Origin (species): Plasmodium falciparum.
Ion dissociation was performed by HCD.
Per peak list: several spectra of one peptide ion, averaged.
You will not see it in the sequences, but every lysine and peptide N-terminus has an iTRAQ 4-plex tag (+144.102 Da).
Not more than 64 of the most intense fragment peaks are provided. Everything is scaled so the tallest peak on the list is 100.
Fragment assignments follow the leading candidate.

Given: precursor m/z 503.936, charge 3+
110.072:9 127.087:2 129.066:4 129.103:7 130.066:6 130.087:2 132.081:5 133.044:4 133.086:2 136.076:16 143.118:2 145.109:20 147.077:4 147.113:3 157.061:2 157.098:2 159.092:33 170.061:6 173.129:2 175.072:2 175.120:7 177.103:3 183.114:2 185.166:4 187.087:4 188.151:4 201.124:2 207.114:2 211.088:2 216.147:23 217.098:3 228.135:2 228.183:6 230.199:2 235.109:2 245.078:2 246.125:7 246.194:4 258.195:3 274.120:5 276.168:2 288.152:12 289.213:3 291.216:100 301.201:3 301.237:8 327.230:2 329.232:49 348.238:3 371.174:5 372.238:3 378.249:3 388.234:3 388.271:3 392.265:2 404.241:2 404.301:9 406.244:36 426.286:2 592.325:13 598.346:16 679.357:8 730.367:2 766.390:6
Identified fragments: y1+ (291.22); y2+ (406.24); y3+ (592.33); y4+ (679.36); y5+ (766.39); b1+ (216.15); b2+ (329.23); b3+ (426.29); y2-H2O+ (388.23); y3-NH3++ (288.15); a1+ (188.15); a2+ (301.24); int(SS-CO) (147.08); int(SS-H2O) (157.06); int(SS) (175.07); int(FS-CO) (207.11); int(FS-H2O) (217.10); int(FS) (235.11); int(SW-CO) (246.13); int(SW) (274.12); W immonium (159.09); whole tag (145.11)
Putative peptide: AIPNGFSSWDK (0.99)
PTMs: only the fixed ones; Elemental formula: C64[13C]6H104N16[15N]2O19; Share of listed intensity explained: 67%; Backbone bonds with an ion: 8 of 10